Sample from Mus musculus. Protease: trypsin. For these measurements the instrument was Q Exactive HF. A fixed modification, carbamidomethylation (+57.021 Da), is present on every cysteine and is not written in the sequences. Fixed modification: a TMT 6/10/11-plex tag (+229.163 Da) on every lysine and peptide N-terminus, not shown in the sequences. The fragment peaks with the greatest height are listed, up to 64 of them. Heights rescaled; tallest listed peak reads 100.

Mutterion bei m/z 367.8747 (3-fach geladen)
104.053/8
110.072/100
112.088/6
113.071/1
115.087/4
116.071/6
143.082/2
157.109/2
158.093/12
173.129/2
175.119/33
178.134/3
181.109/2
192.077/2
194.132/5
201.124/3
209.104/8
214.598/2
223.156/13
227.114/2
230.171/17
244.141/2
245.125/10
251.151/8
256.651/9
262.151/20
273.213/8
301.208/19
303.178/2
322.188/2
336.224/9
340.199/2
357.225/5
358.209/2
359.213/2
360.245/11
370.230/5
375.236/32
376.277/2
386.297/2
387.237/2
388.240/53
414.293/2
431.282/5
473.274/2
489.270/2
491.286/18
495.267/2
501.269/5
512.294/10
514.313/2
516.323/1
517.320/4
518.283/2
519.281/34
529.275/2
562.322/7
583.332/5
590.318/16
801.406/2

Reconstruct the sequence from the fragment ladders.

The precursor is at m/z 367.8747, its charge is 3+, and its neutral mass is 1100.602 Da.

Take water plus a proton (19.018) as the start and read the y series from the C-terminus:
y1 175.119: +156.101 = R
y2 262.151: +87.032 = S
y3 375.236: +113.085 = L/I
y4 512.294: +137.058 = H
y5 583.332: +71.038 = A
y7 801.406: +218.074 = possibly A + M(+15.99), or M + S (order not shown)
From the final y ion to the whole peptide (MH+): 300.20 = A with the terminal +229.16

b ions in order from the N-terminus, measured from a proton (1.007):
b1 301.208: +300.201 = A with the terminal +229.16
b2 388.240: +87.032 = S
b3 519.281: +131.041 = M
b4 590.318: +71.037 = A

We match the spectrum to ASMAHISR, calculated mass 1100.596 Da. Caveat: nothing in these steps tells L from I.

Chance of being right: 0.99
Fragment matches:
ion	m/z
Imm-M	104.053
Imm-H	110.072
Imm-R-NH3	112.088
y1-H2O	157.109
y1-NH3	158.093
int(IS-CO)	173.129
y1	175.119
int(AH-CO)	181.109
int(IS)	201.124
int(AH)	209.104
int(HI-CO)	223.156
tag ion	230.171
y2-H2O	244.141
y2-NH3	245.125
int(HI)	251.151
y4^2+	256.651
y2	262.151
a1	273.213
b1	301.208
int(AHI)	322.188
y3-H2O	357.225
y3-NH3	358.209
a2	360.245
b2-H2O	370.230
y3	375.236
b2	388.240
a3	491.286
y4-NH3	495.267
b3-H2O	501.269
y4	512.294
b3	519.281
a4	562.322
y5	583.332
b4	590.318
y7	801.406